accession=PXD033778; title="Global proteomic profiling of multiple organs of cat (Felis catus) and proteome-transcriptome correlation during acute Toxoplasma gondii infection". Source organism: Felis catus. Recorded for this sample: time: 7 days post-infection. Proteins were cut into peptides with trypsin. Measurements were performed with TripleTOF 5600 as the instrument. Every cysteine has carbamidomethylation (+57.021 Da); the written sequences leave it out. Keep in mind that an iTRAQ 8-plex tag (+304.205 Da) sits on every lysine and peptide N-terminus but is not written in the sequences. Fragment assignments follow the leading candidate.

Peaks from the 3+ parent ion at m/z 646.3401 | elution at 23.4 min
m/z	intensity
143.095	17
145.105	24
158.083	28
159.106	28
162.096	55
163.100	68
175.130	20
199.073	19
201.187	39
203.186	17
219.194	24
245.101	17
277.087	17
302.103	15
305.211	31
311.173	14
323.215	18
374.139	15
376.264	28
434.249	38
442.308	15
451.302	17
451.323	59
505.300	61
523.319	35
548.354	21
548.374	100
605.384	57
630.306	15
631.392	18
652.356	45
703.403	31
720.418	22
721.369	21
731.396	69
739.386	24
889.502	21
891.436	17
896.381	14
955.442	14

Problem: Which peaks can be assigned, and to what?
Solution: internal EPM[Oxidation] at 374.139, b1 at 434.249, y1 at 451.323, b2 at 505.300, y2 at 548.374, y3 at 605.384, y4-NH3 at 703.403, y4 at 720.418, b4 at 731.396

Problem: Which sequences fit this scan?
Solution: EAPEPM[Oxidation]ELDGPK - near certain